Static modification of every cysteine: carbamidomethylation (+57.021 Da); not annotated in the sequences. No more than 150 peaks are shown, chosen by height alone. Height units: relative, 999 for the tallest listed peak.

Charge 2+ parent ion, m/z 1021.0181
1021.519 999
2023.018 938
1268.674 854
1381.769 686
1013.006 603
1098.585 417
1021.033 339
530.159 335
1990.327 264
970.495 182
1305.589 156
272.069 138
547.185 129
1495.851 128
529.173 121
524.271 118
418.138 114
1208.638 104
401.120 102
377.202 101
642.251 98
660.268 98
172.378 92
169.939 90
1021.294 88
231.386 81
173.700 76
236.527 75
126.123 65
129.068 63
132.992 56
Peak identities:
y3 +TEK	377.202
y4 +F	524.271
y8	970.495
y9 +K	1098.585
y11 +AV	1268.674
y12 +I	1381.769
b3 +QCE	418.138
b4 +E	547.185
b5 +I	660.268
b11	1305.589
b2-NH3	272.069
b3-NH3	401.120
b4-H2O	529.173
b4-NH3	530.159
b5-H2O	642.251
Peptide candidates: {"QCEEIIAVKPDIVFTEK with a sodium ion in place of a proton (+21.982 Da) (unlocalised)": 0.90}
Protein match: T-complex protein 1 subunit gamma (LOC113503333, A0A7E5WJN2)
Location: 280-296

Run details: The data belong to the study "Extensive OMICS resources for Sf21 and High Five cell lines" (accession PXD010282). Species listed for the study: Spodoptera frugiperda and Trichoplusia ni. Conditions of this sample: strain: High Five; material: cells; extract: tryptic peptides, high pH reversed-phase prefractionated; method: MaxQuant Andromeda peak list, HCD FTMS. Proteins were cut into peptides with trypsin. Charge deconvolution was applied to those fragments whose charge was readable.